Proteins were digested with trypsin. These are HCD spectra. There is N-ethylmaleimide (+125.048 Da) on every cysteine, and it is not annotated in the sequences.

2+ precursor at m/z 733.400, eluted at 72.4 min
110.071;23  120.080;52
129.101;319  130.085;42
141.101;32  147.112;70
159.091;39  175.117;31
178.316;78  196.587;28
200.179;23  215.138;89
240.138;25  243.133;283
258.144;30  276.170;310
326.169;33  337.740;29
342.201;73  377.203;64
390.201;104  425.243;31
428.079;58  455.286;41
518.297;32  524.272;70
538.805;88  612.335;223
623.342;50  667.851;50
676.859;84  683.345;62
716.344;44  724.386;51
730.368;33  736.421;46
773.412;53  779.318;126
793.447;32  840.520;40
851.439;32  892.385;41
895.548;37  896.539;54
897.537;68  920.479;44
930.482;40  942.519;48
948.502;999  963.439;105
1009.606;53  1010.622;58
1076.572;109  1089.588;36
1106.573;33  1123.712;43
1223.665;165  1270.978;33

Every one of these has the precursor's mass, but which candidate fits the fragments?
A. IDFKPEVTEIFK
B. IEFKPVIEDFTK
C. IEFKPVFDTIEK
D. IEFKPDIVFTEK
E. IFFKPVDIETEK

D, that is, IEFKPDIVFTEK. Matched b and y ion counts: 5 for A, 10 for B, 10 for C, 17 for D and 5 for E.

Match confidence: secure, 99%
Peak identities: 120.08 (immonium F), 129.10 (y1-H2O), 130.09 (y1-NH3), 147.11 (y1), 215.14 (a2), 243.13 (b2), 258.14 (y2-H2O), 276.17 (FK internal), 326.17 (PDI internal), 377.20 (y3), 390.20 (b3), 518.30 (b4), 524.27 (y4), 538.81 (y9^2), 612.34 (y10^2), 623.34 (y5), 667.85 (y11-H2O^2), 676.86 (y11^2), 724.39 (precursor-H2O^2), 730.37 (b6), 736.42 (y6), 851.44 (y7), 930.48 (y8-H2O), 942.52 (b8), 948.50 (y8), 1089.59 (b9), 1223.67 (y10)